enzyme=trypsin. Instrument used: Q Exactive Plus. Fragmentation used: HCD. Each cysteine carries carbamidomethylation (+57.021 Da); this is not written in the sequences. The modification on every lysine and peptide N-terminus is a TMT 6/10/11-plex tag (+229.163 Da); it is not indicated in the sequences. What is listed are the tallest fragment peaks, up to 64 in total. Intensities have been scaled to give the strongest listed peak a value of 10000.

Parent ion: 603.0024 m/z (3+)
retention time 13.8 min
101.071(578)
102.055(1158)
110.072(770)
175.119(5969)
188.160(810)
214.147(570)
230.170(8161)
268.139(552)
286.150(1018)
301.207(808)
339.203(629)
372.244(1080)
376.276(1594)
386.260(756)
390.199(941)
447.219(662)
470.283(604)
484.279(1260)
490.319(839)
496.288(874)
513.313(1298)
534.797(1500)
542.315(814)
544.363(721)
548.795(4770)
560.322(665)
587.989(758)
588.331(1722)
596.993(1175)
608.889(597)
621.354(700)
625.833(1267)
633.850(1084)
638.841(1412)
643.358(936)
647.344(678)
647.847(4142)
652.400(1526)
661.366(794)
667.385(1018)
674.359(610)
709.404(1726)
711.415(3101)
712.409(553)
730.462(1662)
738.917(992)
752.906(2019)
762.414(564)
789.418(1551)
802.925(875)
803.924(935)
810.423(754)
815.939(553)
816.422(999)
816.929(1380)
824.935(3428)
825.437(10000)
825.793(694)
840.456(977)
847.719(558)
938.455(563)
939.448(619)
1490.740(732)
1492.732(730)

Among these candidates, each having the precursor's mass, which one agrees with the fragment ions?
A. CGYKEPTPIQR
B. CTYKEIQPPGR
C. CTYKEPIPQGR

CGYKEPTPIQR, labeled A. b and y ions matched in the spectrum: 11 for A, 5 for B and 5 for C.

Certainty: secure, 99%
Fragment matches: {"Imm-Q": 101.071, "Imm-E": 102.055, "y1": 175.119, "tag ion": 230.170, "y2-NH3": 286.150, "int(PIQ)": 339.203, "b1": 390.199, "b2": 447.219, "b4²⁺": 484.279, "y4-NH3": 496.288, "y4": 513.313, "b5²⁺": 548.795, "prec-H2O³⁺": 596.993, "b7-H2O²⁺": 638.841, "b7²⁺": 647.847, "y10²⁺": 709.404, "y6": 711.415, "b9²⁺": 752.906, "y7": 840.456}